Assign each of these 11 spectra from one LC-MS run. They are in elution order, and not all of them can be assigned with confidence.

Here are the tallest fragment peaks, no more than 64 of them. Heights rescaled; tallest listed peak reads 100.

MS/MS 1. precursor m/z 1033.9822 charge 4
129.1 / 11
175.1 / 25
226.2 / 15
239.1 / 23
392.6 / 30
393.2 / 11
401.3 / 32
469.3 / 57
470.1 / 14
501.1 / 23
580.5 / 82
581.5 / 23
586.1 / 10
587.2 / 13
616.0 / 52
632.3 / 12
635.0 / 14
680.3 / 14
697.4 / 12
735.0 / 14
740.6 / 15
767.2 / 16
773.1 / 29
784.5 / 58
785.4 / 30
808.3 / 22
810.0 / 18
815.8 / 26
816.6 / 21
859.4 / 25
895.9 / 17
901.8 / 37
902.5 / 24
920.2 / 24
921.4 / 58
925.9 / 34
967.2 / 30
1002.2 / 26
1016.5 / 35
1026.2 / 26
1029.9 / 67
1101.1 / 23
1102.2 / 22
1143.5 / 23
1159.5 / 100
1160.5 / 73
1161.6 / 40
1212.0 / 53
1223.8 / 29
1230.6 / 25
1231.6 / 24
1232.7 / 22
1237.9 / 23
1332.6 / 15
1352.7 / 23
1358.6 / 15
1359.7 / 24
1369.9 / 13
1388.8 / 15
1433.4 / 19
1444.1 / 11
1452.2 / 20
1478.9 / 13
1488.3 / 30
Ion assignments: y1 (175.1); b2 (239.1); y7++ (392.6); y3 (401.3); b4 (501.1); y10++ (580.5); y11++ (616.0); y12++ (680.3); y7 (784.5); y7 M+1 (785.4); b20+++ (815.8); b22+++ (901.8); y17++ (967.2); b18++ (1101.1); y10 (1159.5); y10 M+1 (1160.5); y31+++ (1212.0); y11 (1230.6); y11 M+1 (1231.6); y34+++ (1332.6); y12 (1359.7); b24++ (1452.2)
Sequence: HTVYPKPEEWPKSEYSEIDEEEAQ(+0.98)APYDPTGKPER, 0.45 or HTVYPKPEEWPKSEYSEIDEEEAQAPYDPTGKPER via the M+1 peak, 0.35

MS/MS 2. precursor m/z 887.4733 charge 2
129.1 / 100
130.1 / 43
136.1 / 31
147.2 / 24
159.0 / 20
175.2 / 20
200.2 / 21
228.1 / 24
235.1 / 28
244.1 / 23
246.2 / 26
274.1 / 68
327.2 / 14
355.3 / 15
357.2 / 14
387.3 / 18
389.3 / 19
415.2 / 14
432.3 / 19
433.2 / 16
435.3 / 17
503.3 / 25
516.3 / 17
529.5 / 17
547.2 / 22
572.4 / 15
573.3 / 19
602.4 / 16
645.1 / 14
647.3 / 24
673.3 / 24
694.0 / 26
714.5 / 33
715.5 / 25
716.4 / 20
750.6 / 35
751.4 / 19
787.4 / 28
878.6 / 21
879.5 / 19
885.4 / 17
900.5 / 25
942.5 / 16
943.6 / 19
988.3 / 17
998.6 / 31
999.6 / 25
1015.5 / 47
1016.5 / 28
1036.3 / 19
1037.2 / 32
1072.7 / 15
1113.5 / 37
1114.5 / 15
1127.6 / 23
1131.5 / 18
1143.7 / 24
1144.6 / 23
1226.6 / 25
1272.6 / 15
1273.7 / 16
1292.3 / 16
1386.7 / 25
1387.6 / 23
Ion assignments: imm W (159.0); y1 (175.2); a2 (246.2); b2 (274.1); y3-H2O (357.2); b3 (387.3); y4-NH3 (415.2); y4 (432.3); y5 (503.3); y11++ (572.4); y6 (602.4); y7 (673.3); y13++ (694.0); y14++ (750.6); y8 (787.4); y9 (900.5); y10 (1015.5); y10 M+1 (1016.5); y11 (1143.7); y12 (1272.6); y13 (1386.7); y13 M+1 (1387.6)
Sequence: SWINEKDINAVAGSLR via the M+1 peak, 0.99
Molecular formula: C77H125N23O25; Calculated mass: 1771.9217 Da; Backbone bonds with an ion: 12 of 15; Order taken from the database: S1-W2, G13-L15

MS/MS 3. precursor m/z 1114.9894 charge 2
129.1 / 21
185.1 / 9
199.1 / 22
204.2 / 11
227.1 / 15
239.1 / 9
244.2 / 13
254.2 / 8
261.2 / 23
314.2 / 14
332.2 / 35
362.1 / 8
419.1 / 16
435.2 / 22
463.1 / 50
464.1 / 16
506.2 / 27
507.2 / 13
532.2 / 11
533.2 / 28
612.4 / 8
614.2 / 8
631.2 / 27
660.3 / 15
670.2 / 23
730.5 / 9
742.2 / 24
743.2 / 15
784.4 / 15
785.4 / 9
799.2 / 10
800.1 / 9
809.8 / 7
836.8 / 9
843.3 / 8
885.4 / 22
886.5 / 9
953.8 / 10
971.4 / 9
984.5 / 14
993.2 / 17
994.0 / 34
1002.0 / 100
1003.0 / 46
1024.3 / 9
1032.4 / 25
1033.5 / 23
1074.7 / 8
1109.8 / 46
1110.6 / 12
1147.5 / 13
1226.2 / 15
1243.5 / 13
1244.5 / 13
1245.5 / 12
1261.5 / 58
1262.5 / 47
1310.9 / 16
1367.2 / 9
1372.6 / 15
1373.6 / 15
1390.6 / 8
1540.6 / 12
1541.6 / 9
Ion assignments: y1-H2O (129.1); a2 (199.1); y2 (204.2); b2 (227.1); y3-NH3 (244.2); y3 (261.2); y4 (362.1); y5 (419.1); y6 (533.2); y13++ (631.2); y7 (670.2); y8 (784.4); y8 M+1 (785.4); y16++ (836.8); y9 (885.4); y9 M+1 (886.5); y19++ (1002.0); y10 (1032.4); y11 (1147.5); y13-H2O (1243.5); y13-NH3 (1244.5); y13-NH3 M+1 (1245.5); y13 (1261.5); y13 M+1 (1262.5); y14-NH3 (1372.6); y14-NH3 M+1 (1373.6); y15 (1540.6)
Sequence: IIPSFMC(+47.98)QGGDFTNHNGTGGK, 0.90
Molecular formula: C93H141N27O33S2; Calculated mass: 2227.9627 Da; Backbone bonds with an ion: 14 of 20; Order taken from the database: P3-F5, C7-Q8, G20-K21

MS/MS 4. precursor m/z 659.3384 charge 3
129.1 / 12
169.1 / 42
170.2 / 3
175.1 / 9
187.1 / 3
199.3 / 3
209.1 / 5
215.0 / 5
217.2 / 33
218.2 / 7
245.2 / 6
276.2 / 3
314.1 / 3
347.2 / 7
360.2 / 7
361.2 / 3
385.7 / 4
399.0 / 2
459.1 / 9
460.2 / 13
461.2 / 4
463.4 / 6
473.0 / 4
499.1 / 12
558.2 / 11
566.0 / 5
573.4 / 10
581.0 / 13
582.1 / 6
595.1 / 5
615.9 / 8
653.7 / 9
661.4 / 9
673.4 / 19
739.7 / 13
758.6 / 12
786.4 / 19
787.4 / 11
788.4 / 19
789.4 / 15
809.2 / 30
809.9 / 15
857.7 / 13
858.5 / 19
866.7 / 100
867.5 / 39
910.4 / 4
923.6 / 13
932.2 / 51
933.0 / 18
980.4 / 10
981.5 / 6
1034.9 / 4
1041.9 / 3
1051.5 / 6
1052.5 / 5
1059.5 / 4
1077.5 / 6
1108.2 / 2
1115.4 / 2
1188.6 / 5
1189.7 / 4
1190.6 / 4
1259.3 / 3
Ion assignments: y1 (175.1); a2 (217.2); b2 (245.2); y2 (276.2); y3 (347.2); b3 (360.2); y4 (460.2); y8++ (463.4); y9++ (499.1); y5 (573.4); b10++ (595.1); p-H2O+++ (653.7); y13++ or b13++ (758.6); y7 (788.4); y14++ (809.2); y15-H2O++ (857.7); y15++ (866.7); y16++ (932.2); b8 (980.4); b8 M+1 (981.5); b9 (1051.5); b9 M+1 (1052.5); b10 (1188.6); b10 M+1 (1189.7)
Sequence: LMDTTFRDAHQSLLATR, 0.99
Molecular formula: C84H138N26O27S; Calculated mass: 1974.9945 Da; Backbone bonds with an ion: 11 of 16; Order taken from the database: T4-D8, Q11-S12

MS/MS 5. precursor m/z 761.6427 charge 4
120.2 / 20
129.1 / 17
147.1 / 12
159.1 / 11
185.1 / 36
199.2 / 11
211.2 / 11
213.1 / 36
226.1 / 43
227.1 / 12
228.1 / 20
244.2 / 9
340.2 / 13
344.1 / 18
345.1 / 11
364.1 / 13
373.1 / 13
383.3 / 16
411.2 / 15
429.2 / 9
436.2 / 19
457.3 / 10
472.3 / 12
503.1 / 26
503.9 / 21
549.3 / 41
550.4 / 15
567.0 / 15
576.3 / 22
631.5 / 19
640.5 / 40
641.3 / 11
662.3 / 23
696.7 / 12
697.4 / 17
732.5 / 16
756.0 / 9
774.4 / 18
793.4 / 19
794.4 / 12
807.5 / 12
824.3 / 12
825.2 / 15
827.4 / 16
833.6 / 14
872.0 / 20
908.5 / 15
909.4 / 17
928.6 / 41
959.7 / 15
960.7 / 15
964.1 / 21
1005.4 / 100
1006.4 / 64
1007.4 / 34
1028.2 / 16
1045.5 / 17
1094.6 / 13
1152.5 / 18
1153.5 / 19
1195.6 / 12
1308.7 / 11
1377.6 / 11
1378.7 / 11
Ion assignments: imm F (120.2); imm W (159.1); a3 or y2-H2O (244.2); b8++ or b4-NH3 (383.3); y4 (436.2); b5 (457.3); y5 (549.3); y5 M+1 (550.4); b6-H2O or b11++ (576.3); b12++ (640.5); y6 (662.3); b14++ (732.5); y7 (793.4); y7 M+1 (794.4); b16++ (833.6); y8 (908.5); y9 (1005.4); y9 M+1 (1006.4); y10 (1152.5); y12 (1377.6); y12 M+1 (1378.7)
Sequence: GTLKGHNGWVTQIATTPQFPDMILSSSR via the M+1 peak, 0.95
Molecular formula: C134H212N38O41S; Calculated mass: 3041.5393 Da; Backbone bonds with an ion: 11 of 27; Order taken from the database: G1-G5, H6-Q12, I13-A14, P17-Q18, S25-R28

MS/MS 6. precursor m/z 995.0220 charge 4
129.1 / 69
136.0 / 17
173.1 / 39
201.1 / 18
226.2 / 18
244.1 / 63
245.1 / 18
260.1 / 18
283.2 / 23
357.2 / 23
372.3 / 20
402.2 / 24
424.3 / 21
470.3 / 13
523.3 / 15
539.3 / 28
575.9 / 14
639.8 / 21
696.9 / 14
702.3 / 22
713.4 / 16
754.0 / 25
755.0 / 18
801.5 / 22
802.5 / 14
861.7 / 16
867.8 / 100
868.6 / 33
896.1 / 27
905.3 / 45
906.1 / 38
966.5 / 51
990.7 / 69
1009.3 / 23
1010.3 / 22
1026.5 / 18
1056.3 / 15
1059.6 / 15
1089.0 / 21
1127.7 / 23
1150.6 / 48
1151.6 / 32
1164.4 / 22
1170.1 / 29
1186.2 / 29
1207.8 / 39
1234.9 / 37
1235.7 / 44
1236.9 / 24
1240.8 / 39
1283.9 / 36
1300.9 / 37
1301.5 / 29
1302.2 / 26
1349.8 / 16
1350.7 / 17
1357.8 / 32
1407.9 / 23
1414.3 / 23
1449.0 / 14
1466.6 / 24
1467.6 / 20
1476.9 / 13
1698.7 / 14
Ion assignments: y1-H2O (129.1); y2-H2O (226.2); y2 (244.1); b3 (357.2); y3 (372.3); b4 (470.3); y10++ (575.9); b11++ (639.8); b6 (713.4); b13++ (754.0); y7 (801.5); y7 M+1 (802.5); b24+++ or y16++ (867.8); b16++ (896.1); b25+++ (905.3); b9 (1026.5); b29+++ (1059.6); y10 or y21++ (1150.6); b22-H2O++ or y32+++ (1170.1); y22++ (1186.2); y23++ (1235.7); b24++ (1300.9); y25++ (1349.8)
Sequence: KEVIQDVTLHDLDVANARPQGGQDILSMMGQLMKPK via the M+1 peak, 0.85
Molecular formula: C170H287N49O54S3; Calculated mass: 3975.0380 Da; Backbone bonds with an ion: 14 of 35; Order taken from the database: K1-V3, Q5-D6, V7-L9, H10-D11, L12-D13, A15-N16, A17-D24, S27-M29, G30-M33, P35-K36

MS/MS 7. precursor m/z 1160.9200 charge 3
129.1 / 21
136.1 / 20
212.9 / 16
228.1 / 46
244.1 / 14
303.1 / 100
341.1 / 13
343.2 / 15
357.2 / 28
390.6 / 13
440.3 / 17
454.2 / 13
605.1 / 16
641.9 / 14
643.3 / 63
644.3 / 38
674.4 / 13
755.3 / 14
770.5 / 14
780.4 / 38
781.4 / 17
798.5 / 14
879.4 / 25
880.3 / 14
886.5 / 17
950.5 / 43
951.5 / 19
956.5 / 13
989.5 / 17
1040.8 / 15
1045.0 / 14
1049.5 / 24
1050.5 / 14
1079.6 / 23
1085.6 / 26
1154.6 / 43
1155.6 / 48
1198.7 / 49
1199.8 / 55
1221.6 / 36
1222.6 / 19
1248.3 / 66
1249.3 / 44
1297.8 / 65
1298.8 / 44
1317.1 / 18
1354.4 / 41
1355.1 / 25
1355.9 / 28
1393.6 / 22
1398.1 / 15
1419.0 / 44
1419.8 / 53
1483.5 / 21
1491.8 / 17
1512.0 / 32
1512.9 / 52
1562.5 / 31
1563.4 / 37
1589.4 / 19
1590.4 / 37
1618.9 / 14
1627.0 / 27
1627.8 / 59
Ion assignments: b2 (228.1); y2 (303.1); b3 (357.2); y7++ or b4-H2O (440.3); y5 (643.3); b7-H2O (755.3); y6 (780.4); y6 M+1 (781.4); y7 (879.4); y7 M+1 (880.3); b8 (886.5); y8 (950.5); y8 M+1 (951.5); y27+++ (989.5); y9 (1049.5); y9 M+1 (1050.5); p-H2O+++ (1154.6); b11 (1155.6); y22++ (1198.7); y11 (1221.6); y11 M+1 (1222.6); y23++ (1248.3); y24++ (1297.8); y25++ (1354.4); y13 (1393.6); y26++ (1419.0); y27++ (1483.5); y28++ (1512.0); y29++ (1562.5); b30++ (1589.4); y30++ (1627.0)
Sequence: VQETGEEIVVATTRVETMLGDTAVAVHPQDQR via the M+1 peak, 0.99
Molecular formula: C146H243N43O53S; Calculated mass: 3478.7362 Da; Backbone bonds with an ion: 18 of 31; Order taken from the database: V1-Q2, T12-L19, G20-D21, T22-A23, P28-D30, Q31-R32

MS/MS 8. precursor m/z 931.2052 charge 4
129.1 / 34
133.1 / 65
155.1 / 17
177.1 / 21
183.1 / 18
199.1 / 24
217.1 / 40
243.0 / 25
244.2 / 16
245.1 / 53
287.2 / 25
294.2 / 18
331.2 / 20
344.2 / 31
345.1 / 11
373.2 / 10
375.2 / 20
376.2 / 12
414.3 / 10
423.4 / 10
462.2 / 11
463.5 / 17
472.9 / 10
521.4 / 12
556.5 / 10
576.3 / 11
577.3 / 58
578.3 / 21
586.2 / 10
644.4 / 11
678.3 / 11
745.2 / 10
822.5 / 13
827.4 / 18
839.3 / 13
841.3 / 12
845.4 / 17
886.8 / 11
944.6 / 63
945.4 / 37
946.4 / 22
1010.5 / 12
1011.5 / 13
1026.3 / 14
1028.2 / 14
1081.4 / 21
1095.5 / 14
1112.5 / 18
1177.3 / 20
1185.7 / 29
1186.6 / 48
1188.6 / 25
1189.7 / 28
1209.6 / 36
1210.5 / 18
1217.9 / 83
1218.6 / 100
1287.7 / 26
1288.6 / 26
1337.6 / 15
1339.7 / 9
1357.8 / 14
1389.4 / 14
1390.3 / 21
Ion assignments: y1-H2O (129.1); y2 (294.2); b8++ (423.4); b4 or y3-H2O (462.2); b9++ (472.9); b10++ (521.4); b5 (576.3); y4 (577.3); y4 M+1 (578.3); b12++ (644.4); y6 (822.5); b8-H2O (827.4); b8 (845.4); b9 (944.6); b9 M+1 (945.4); y8 (1010.5); b19++ (1011.5); y9 (1081.4); y19++ (1112.5); b11 (1188.6); y10 (1210.5); y21++ (1217.9); b12 (1287.7); b12 M+1 (1288.6); y24++ (1389.4)
Sequence: KIGYNPATVPFVPISGWHGDNM(+15.99)LEASTNMPWFK via the M+1 peak, 0.85
Molecular formula: C172H250N42O47S2; Calculated mass: 3719.7905 Da; Backbone bonds with an ion: 14 of 32; Order taken from the database: K1-N5, P6-T8, P13-I14, S15-G19, D20-L23, S26-T27, N28-M29, P30-W31, F32-K33

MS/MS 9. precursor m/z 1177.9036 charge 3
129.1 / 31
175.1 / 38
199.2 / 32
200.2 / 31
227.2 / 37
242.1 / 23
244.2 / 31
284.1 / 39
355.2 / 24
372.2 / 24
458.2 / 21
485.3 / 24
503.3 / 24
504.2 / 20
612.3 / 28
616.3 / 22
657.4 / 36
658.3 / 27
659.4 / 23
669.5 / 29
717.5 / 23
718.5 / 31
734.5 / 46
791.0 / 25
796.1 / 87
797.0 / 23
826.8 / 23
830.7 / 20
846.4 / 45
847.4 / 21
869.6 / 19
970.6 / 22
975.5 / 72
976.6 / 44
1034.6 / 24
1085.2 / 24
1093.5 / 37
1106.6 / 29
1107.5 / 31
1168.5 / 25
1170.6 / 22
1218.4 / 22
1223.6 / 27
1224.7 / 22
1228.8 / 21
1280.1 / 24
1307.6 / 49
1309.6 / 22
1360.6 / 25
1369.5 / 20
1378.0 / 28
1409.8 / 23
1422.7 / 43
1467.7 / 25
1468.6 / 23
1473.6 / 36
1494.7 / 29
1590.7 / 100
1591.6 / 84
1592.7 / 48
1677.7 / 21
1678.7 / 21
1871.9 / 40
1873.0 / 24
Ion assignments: y1 (175.1); a2 (199.2); b2 (227.2); b3 (355.2); y3-NH3 (372.2); y4-H2O (485.3); y4 (503.3); b12++ (612.3); y5 (616.3); y6 (717.5); b14++ (734.5); b15++ (791.0); y14++ (796.1); b16++ (826.8); y7 (846.4); y7 M+1 (847.4); y8 (975.5); y8 M+1 (976.6); y9 (1106.6); b12 (1223.6); b12 M+1 (1224.7); y11 (1307.6); y12 (1422.7); b14 (1467.7); b14 M+1 (1468.6); y14 (1590.7); y14 M+1 (1591.6); y15 (1677.7); y15 M+1 (1678.7)
Sequence: LLQDSLGGNSHTLMIACVSPADSNMEETLNTLR via the M+1 peak, 0.99
Molecular formula: C146H244N42O53S3; Calculated mass: 3529.6851 Da; Backbone bonds with an ion: 17 of 32; Order taken from the database: D4-T12, L13-M14, C17-V18, P20-A21, S23-N24, N30-L32

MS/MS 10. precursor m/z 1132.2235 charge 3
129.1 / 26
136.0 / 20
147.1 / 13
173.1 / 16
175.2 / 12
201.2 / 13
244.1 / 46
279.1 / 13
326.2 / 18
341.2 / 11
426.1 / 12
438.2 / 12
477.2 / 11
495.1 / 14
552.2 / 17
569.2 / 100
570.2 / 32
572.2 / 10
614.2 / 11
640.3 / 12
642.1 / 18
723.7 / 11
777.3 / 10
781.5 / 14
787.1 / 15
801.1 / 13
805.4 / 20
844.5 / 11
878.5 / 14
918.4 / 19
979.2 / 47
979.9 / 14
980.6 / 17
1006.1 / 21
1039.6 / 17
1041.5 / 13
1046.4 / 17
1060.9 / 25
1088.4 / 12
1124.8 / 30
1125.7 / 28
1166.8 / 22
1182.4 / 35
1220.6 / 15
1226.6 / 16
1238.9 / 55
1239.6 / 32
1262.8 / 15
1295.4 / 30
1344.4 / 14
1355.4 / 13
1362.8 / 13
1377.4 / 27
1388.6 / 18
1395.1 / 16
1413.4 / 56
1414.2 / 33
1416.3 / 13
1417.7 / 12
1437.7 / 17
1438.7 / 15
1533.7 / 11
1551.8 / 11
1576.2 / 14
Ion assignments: y1-H2O (129.1); imm Y (136.0); y1 (147.1); y2 (244.1); b2 (279.1); y3-NH3 (341.2); b4-H2O (477.2); b4 (495.1); y5-NH3 (552.2); y5 (569.2); y5 M+1 (570.2); a5 (614.2); b5 (642.1); a6 (777.3); y7 (781.5); b6 (805.4); b7 (918.4); y17++ (979.2); y18++ (1060.9); y19++ (1124.8); y20++ (1182.4); y21++ (1238.9); y22++ (1295.4); b23++ (1413.4); b11 (1437.7); b11 M+1 (1438.7); b26++ (1576.2)
Sequence: YDTDFYILDKYPLAVRPFYTMPDPNNPK via the M+1 peak, 0.99
Molecular formula: C160H229N35O45S; Calculated mass: 3392.6428 Da; Backbone bonds with an ion: 13 of 27; Order taken from the database: Y1-D2, T3-D4, P12-M21, P22-D23, P24-N26

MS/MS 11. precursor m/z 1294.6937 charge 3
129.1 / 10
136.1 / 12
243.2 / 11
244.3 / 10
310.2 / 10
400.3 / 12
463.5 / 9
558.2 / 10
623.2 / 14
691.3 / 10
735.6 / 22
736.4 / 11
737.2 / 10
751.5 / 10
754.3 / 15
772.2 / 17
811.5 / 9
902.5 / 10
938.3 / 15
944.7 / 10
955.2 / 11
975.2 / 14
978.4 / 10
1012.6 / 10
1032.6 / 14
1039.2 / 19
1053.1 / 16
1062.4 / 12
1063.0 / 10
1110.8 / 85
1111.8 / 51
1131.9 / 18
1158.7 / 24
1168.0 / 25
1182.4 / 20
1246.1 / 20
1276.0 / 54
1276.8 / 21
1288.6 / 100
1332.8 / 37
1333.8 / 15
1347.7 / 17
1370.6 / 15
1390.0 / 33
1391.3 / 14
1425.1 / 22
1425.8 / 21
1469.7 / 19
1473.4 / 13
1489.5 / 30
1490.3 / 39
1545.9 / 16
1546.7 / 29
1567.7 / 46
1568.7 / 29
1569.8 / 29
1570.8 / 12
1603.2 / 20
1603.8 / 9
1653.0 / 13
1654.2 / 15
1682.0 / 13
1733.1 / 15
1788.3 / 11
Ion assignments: y1-H2O (129.1); imm Y (136.1); y2 (310.2); b5-H2O (400.3); b7-H2O (558.2); y10++ (623.2); y12++ (735.6); b11 (1032.6); y18-H2O++ (1053.1); y18++ (1062.4); y19++ (1110.8); y23++ (1332.8); y25++ (1425.1); y12 (1469.7); y26++ (1489.5); y27++ (1545.9); y29++ (1653.0)
Sequence: EGSGSGTTLLEALDCILPPSRPTDKPLRLPLQDVYK via the M+2 peak, 0.90
Molecular formula: C171H283N45O55S; Calculated mass: 3879.0452 Da; Backbone bonds with an ion: 10 of 35; Order taken from the database: E1-T7, T8-L9, A12-L13, D14-L17, P19-D24, K25-P26, L27-V34, Y35-K36

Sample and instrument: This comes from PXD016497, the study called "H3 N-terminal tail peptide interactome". This one is from Xenopus laevis. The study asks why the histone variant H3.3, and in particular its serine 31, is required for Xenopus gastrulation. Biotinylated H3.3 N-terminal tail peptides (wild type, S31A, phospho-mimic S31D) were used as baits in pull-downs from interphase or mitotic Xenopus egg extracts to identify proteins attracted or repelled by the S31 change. Conditions of this sample: material: egg extract; extract: biotinylated H3.3 N-terminal tail peptide pull-down, streptavidin beads. The protein sample was treated with trypsin for digestion. Fragmentation by HCD; spectra measured on Orbitrap Fusion. Fragments were measured at unit resolution, so match them within 0.5 m/z.